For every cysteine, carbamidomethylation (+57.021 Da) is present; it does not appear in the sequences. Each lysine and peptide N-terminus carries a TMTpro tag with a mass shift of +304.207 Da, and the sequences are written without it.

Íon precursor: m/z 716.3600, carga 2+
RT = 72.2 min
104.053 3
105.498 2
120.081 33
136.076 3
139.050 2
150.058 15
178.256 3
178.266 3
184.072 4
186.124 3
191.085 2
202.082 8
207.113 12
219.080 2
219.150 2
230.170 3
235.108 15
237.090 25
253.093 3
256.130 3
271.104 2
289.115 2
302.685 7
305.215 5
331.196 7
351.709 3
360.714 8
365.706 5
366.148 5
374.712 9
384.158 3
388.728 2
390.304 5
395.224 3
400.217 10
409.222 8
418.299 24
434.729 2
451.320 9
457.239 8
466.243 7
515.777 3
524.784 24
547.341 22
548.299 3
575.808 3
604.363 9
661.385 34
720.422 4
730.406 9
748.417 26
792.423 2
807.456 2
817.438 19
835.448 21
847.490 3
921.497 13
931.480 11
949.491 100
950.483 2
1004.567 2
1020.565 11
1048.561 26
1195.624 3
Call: IEGGSSNVFSM
Match confidence: very high
Peptide ends: one end was not made by the enzyme
Order taken from the database: none
Fragment annotation: b7 (949.491); b4 (661.385); imm(F) (120.081); b8 (1048.561); b5 (748.417); y2 (237.090); b1 (418.299); b2 (547.341); b6 (835.448); b6-H2O (817.438); int FS (235.108); y1 (150.058); a7 (921.497); int FS-CO (207.113); a8 (1020.565); b7-H2O (931.480); b3 (604.363); b5-H2O (730.406); int SN (202.082); a1 (390.304); whole tag (305.215); y3-H2O (366.148); a5 (720.422); int SN-H2O (184.072); y3 (384.158); b9 (1195.624); imm(M) (104.053); int SSN-H2O (271.104); a6 (807.456); y2-H2O (219.080); int SSN (289.115)

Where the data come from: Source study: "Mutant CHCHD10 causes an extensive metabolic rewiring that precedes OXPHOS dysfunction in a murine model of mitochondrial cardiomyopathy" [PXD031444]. Species of origin: Mus musculus. Conditions of this sample: material: heart. The proteins underwent trypsin digestion. The mass spectrometer used was Orbitrap Fusion Lumos, with HCD as the fragmentation method.